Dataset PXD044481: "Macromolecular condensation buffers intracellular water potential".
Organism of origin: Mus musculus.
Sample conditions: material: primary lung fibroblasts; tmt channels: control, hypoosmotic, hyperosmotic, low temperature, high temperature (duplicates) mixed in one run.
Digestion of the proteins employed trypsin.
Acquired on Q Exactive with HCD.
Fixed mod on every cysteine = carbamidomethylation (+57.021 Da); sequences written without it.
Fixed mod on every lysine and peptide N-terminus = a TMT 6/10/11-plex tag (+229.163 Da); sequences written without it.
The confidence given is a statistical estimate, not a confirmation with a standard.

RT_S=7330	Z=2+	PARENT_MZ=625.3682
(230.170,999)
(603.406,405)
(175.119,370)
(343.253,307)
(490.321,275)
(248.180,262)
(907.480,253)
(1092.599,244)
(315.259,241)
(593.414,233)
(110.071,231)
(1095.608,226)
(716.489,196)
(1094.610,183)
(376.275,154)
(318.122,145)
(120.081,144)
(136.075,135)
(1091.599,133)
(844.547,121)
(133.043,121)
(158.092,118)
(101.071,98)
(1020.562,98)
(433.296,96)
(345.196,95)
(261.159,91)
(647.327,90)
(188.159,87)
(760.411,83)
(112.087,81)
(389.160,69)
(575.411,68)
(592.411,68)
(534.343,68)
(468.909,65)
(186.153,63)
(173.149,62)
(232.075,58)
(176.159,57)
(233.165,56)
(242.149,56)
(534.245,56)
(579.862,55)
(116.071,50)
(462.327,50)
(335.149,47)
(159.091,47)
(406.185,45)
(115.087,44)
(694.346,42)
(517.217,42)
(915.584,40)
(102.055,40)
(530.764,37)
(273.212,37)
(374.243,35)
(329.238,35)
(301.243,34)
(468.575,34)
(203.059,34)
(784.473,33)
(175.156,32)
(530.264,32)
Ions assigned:
* 175.119 = y1 +R
* 335.149 = y2 +C
* 406.185 = y3 +A
* 534.245 = y4 +Q
* 647.327 = y5 +I
* 760.411 = y6 +I
* 907.480 = y7 +F
* 343.253 = b1 +L
* 490.321 = b2 +F
* 603.406 = b3 +I
* 716.489 = b4 +I
* 844.547 = b5 +Q
* 915.584 = b6 +A
* 158.092 = y1-NH3
* 318.122 = y2-NH3
* 389.160 = y3-NH3
* 517.217 = y4-NH3
* 315.259 = a1
* 462.327 = a2
* 575.411 = a3
* 232.075 = internal-AC
* 233.165 = internal-FI-CO
* 242.149 = internal-IQ
* 261.159 = internal-FI
* 374.243 = internal-FII
* 101.071 = imm(Q)
* 112.087 = imm(R-NH3)
* 120.081 = imm(F)
* 133.043 = imm(C(cam))
* 230.170 = cleaved tag
Assignment: LFIIQACR (0.65) / IFIIQACR (0.30)
Measured neutral mass: 1248.722 Da